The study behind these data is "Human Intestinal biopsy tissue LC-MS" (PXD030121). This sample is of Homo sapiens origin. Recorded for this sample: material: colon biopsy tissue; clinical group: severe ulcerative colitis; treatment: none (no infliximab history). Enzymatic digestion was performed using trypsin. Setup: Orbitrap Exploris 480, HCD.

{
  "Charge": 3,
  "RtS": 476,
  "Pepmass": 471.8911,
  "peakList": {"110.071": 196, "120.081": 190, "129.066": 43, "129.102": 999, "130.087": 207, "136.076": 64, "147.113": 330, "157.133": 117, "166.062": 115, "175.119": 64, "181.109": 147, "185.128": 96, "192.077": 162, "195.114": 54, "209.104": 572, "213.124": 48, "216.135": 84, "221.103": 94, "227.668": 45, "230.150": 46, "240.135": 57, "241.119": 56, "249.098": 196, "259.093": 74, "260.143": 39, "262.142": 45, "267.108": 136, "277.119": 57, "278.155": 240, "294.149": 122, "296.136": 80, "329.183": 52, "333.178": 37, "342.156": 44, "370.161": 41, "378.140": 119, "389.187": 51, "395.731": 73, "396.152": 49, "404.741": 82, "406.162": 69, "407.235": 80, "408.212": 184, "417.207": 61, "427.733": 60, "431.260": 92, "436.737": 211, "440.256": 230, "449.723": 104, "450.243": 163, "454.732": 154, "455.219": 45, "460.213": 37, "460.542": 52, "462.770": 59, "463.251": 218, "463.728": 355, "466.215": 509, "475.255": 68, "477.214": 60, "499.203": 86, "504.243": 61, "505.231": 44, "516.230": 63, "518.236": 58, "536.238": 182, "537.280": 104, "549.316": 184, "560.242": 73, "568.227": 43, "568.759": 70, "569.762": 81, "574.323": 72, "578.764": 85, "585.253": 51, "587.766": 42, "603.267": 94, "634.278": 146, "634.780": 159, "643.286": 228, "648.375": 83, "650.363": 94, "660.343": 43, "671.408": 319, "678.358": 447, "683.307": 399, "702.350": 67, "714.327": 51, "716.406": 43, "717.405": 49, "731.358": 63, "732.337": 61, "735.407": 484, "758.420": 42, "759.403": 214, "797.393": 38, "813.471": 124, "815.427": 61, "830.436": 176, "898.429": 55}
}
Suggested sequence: KEEESKFEEMK
Est. probability: 99%
Next best: nothing close
Modified residues: none
Molecular formula: C60H96N14O23S
Theoretical neutral mass: 1412.6493 Da
Mass error: +1.5 ppm
Matched intensity: 38%
Backbone bonds with an ion: 9 of 10
Source protein: Nucleobindin-2 (NUCB2, P80303)
Peak assignments: 129.102 = y1-H2O, 466.215 = precursor-NH3+++, 683.307 = y5, 147.113 = y1, 278.155 = y2, 643.286 = y10++, 130.087 = y1-NH3, 120.081 = imm. F, 536.238 = y4, 634.780 = b10++ 13C, 634.278 = b10++, 449.723 = y7++, 603.267 = b5, 499.203 = b4-NH3, 578.764 = y9++, 569.762 = y9-H2O++, 560.242 = b9-NH3++, 568.759 = b9++, 406.162 = FEE internal, 516.230 = b4, 731.358 = b6, 504.243 = b8++, 240.135 = b2-H2O, 241.119 = b2-NH3, 898.429 = y7, 585.253 = b5-H2O, 389.187 = y3-H2O, 714.327 = b6-NH3, 230.150 = a2, 342.156 = y5++, 505.231 = y8-H2O++, 370.161 = b3-NH3, 260.143 = y2-H2O